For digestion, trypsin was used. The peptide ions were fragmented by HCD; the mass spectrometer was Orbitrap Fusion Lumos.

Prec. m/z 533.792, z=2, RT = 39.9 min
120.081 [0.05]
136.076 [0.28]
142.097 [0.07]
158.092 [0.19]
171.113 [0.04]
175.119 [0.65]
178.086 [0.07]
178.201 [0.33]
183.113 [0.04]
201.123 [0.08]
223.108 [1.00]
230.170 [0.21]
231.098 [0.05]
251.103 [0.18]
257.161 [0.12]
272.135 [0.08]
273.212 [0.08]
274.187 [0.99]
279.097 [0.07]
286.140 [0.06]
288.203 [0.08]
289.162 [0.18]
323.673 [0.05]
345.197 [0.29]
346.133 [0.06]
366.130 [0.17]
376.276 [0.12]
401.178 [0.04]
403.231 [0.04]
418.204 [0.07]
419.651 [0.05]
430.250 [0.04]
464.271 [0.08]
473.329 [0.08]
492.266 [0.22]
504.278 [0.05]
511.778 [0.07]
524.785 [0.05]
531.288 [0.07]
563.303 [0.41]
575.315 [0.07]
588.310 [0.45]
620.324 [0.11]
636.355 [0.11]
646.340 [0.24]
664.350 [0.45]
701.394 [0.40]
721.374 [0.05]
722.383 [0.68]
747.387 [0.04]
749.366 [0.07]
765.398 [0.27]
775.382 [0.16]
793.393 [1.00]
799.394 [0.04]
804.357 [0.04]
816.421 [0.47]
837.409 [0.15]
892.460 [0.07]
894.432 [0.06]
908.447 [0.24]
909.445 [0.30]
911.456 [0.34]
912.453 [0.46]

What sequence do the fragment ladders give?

Precursor: m/z 533.792; charge: 2+; neutral mass: 1065.569 Da.

In the y series, reading runs from the C-terminus and begins at water plus a proton (19.018):
y1 175.119: +156.101 = R
y2 274.187: +99.068 = V
y3 403.231: +129.044 = E
y4 504.278: +101.047 = T
y5 575.315: +71.037 = A
y6 722.383: +147.068 = F
MH+ - last y ion: 344.19 = D with the terminal +229.16

b ladder (N-terminus first), start = proton (1.007):
b1 345.197: +344.190 = D with the terminal +229.16
b2 492.266: +147.069 = F
b3 563.303: +71.037 = A
b4 664.350: +101.047 = T
b5 793.393: +129.043 = E
b6 892.460: +99.067 = V
What is left from the last b ion to MH+ less water: 156.11 = R

With a calculated mass of 1065.566 Da, (tmt)-DFATEVR is the matched peptide.

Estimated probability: 99%
Assignments: 120.08 is F immonium, 158.09 is y_1-NH3+, 175.12 is y_1+, 230.17 is whole tag, 231.10 is int. TE, 257.16 is y_2-NH3+, 274.19 is y_2+, 345.20 is b_1+, 403.23 is y_3+, 464.27 is a_2+, 492.27 is b_2+, 504.28 is y_4+, 524.79 is parent-H2O++, 563.30 is b_3+, 575.32 is y_5+, 636.36 is a_4+, 646.34 is b_4-H2O+, 664.35 is b_4+, 722.38 is y_6+, 765.40 is a_5+, 775.38 is b_5-H2O+, 793.39 is b_5+, 892.46 is b_6+